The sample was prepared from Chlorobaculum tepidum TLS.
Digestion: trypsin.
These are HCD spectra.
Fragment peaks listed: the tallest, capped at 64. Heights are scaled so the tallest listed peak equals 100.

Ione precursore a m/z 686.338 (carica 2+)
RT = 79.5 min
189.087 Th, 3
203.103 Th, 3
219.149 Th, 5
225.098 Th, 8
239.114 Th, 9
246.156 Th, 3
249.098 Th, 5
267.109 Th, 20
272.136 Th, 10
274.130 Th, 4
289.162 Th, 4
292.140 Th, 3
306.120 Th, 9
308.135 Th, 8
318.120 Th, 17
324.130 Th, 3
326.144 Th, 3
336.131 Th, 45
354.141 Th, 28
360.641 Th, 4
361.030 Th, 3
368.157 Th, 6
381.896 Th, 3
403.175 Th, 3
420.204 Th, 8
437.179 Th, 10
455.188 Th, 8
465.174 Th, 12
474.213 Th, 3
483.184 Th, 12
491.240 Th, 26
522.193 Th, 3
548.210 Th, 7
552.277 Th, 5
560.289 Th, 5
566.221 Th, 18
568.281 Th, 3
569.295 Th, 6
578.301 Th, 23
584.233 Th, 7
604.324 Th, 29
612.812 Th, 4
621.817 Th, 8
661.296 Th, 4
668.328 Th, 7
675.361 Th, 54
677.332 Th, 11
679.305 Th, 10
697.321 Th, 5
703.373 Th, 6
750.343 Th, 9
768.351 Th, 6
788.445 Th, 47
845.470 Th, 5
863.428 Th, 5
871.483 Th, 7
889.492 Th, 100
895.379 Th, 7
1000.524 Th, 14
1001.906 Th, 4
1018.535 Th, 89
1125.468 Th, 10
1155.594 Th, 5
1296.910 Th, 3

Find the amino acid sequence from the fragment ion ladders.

The precursor ion (m/z 686.338, charge 2+) has a neutral mass of 1370.661 Da.

y fragments, read from the C-terminus, starting with one water and one proton (19.018):
y2 289.162: +270.144 = a gap that may be N + R (this step gives no order)
y3 420.204: +131.042 = M
y4 491.240: +71.036 = A
y5 604.324: +113.084 = L/I
y6 675.361: +71.037 = A
y7 788.445: +113.084 = L/I
y8 889.492: +101.047 = T
y9 1018.535: +129.043 = E
y10 1155.594: +137.059 = H
Taking the last y ion from MH+ leaves 216.07 = a gap that may be C + L/I, or D + T, or E + S (this step gives no order)

b ions: N-terminus first, starting mass one proton (1.007):
b ion 354.141: +353.134 = an unassigned stretch
b ion 483.184: +129.043 = E
b ion 584.233: +101.049 = T
b ion 697.321: +113.088 = L/I
b ion 768.351: +71.030 = A

That gives <216.07>HETLALAM<270.144>; these steps do not settle the rest. Leu and Ile weigh the same, so both are written L.

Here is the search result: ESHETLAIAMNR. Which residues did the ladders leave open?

Gap 216.07 -> ES (216.075)
Gap 270.144 -> NR (270.144)
Total: 1370.661 Da calculated, 1370.661 Da from the precursor.

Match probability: 0.99
Assigned peaks:
289.162,y2
420.204,y3
491.240,y4
604.324,y5
675.361,y6
788.445,y7
889.492,y8
1018.535,y9
1155.594,y10
578.301,y10(2+)
621.817,y11(2+)
354.141,b3
483.184,b4
584.233,b5
697.321,b6
768.351,b7
272.136,y2-17
403.175,y3-17
474.213,y4-17
871.483,y8-18
1000.524,y9-18
569.295,y10-18(2+)
612.812,y11-18(2+)
336.131,b3-18
465.174,b4-18
566.221,b5-18
679.305,b6-18
750.343,b7-18
863.428,b8-18
189.087,a2
326.144,a3
455.188,a4
677.332,precursor-18(2+)
225.098,SH internal
239.114,HE-28 internal
249.098,HE-18 internal
267.109,HE internal
368.157,HET internal